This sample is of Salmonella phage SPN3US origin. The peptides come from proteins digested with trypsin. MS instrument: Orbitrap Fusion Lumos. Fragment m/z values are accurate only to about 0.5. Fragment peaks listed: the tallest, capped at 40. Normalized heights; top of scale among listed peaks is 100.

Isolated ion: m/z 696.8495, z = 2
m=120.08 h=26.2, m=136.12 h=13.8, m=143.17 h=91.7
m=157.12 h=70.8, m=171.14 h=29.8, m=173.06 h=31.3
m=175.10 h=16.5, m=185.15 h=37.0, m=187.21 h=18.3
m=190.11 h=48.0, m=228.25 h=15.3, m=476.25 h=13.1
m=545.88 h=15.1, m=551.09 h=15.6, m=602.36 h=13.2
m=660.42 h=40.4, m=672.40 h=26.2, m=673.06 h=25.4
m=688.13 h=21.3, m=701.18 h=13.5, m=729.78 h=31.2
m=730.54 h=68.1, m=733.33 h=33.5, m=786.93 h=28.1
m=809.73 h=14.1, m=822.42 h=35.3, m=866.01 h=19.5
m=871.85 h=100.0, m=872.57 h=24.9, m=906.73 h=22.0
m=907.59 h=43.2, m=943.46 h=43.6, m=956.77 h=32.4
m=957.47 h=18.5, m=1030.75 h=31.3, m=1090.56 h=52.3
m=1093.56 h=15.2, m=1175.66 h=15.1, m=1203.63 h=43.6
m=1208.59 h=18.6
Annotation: y2 +NG (190.11), y7 (733.33), y10 +GFR (1093.56), y11 +D (1208.59), b2 +AL (185.15), b6 (660.42), b9 +PGE (943.46), b10 +F (1090.56), b10 2+ (545.88), b11 +L (1203.63), b11 2+ (602.36), y2-NH3 (173.06), a2 (157.12), a5 (476.25), a11 (1175.66), precursor-H2O 2+ (688.13), imm(F) (120.08)
Possible peptides:
1. ALDGFRPGEFLNG | very high
Modifications: none | Mass error: +0.8 ppm | Explained intensity: 42% | Bond coverage: 6 of 12 | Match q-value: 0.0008 | Stretches of unproven order: A1-L2, G4-R6, P7-E9, N12-G13